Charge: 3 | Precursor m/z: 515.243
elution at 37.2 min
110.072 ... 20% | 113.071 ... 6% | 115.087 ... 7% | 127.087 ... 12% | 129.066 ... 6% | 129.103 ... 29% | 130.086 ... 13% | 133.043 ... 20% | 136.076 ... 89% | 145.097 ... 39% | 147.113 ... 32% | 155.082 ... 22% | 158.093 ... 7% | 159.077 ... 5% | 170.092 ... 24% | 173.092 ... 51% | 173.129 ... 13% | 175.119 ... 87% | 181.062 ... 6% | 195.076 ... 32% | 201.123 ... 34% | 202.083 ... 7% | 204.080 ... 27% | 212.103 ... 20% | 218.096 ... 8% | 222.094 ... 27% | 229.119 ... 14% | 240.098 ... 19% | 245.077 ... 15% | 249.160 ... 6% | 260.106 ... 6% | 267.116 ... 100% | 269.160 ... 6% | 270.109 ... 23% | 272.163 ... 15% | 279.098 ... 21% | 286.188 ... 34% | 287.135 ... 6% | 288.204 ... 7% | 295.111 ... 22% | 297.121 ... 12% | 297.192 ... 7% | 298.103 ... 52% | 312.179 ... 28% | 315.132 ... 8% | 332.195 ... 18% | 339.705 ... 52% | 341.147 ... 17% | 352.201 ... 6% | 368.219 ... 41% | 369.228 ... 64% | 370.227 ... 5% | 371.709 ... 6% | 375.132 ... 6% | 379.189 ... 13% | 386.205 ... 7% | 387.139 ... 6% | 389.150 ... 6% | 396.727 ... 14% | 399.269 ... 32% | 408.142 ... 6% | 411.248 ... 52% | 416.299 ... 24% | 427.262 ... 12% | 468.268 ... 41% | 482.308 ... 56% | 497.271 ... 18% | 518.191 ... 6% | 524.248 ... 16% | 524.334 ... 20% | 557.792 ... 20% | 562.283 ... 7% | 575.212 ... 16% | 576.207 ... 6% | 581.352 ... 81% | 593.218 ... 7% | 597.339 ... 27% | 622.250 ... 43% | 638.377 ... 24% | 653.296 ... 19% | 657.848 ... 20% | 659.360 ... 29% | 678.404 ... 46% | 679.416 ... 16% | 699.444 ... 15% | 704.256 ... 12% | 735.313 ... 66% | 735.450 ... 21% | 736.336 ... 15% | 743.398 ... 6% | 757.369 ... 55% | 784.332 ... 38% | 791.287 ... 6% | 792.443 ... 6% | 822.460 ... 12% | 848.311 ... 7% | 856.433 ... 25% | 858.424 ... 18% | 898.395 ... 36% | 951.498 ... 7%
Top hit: QE(cam)YDESGPGIVHR
Certainty: about even, 45%
Alternatives: (cam)-QEYDESGPGIVHR [less likely, 15%]; QEYD(cam)ESGPGIVHR [less likely, 10%]; another sequence or form [less likely, 30%]
What each peak is, assuming the first: Imm-Y at 136.076, y1 at 175.119, y5 at 581.352, y3 at 411.248, y6²⁺ at 339.705, b2-NH3 at 298.103, y6 at 678.404, y7²⁺ at 368.219, y2 at 312.179, y4 at 524.334, int. GPG at 212.103, Imm-H at 110.072, b4-H2O at 575.212, b5-H2O at 704.256, y8 at 822.460, b2-H2O at 297.121, b2 at 315.132, y1-NH3 at 158.093, b4 at 593.218, b7-H2O at 848.311, y9 at 951.498, a2 at 287.135, int. YDE at 408.142, b6-H2O at 791.287

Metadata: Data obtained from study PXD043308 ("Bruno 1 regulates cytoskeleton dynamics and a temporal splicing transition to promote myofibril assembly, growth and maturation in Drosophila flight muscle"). This one is from Drosophila melanogaster. Sample conditions: material: flight muscle. The peptides result from digestion with trypsin. Recorded with HCD fragmentation (instrument: Q Exactive HF).